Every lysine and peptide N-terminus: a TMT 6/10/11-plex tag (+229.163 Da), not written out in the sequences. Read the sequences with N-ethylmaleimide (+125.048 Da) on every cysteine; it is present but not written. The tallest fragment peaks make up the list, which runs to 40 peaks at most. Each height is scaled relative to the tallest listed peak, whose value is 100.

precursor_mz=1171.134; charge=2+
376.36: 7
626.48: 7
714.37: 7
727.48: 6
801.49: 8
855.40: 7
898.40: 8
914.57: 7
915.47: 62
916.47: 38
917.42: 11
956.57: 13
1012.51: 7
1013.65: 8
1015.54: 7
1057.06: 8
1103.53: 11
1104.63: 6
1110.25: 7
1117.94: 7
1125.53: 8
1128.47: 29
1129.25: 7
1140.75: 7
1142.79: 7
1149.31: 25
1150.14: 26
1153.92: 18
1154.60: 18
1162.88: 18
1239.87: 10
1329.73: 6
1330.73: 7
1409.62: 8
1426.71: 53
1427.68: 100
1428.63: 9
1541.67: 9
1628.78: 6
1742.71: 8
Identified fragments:
ion	m/z
y1	376.36
y3	626.48
y4	727.48
y5	855.40
y6	956.57
y7	1103.53
y9	1329.73
y10	1426.71
b5	714.37
b6	801.49
b7	915.47
b8	1012.51
y10-NH3	1409.62
b7-NH3	898.40
precursor-NH3(2+)	1162.88
b7 isotope	916.47
y7 isotope	1104.63
Potential peptides:
* VLGTNSNPPEFTQTSYK (0.99)
Modifications: only the fixed ones | Elemental formula: C99[13C]8H167N23[15N]2O33 | Monoisotopic mass: 2340.2367 Da | Matched intensity: 44% | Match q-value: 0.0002 | Observed mass: 2340.253 Da | Order not shown by the fragments: V1-N5, P9-E10, S15-Y16

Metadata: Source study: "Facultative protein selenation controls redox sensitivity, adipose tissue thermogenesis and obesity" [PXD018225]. The material is from Mus musculus. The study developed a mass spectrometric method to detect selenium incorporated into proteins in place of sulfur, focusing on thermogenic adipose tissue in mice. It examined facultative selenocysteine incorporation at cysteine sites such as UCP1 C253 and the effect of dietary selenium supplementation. The protein sample was treated with trypsin for digestion. Instrument = LTQ Orbitrap Velos; fragmentation = CID. Fragments were measured at unit resolution, so match them within 0.5 m/z.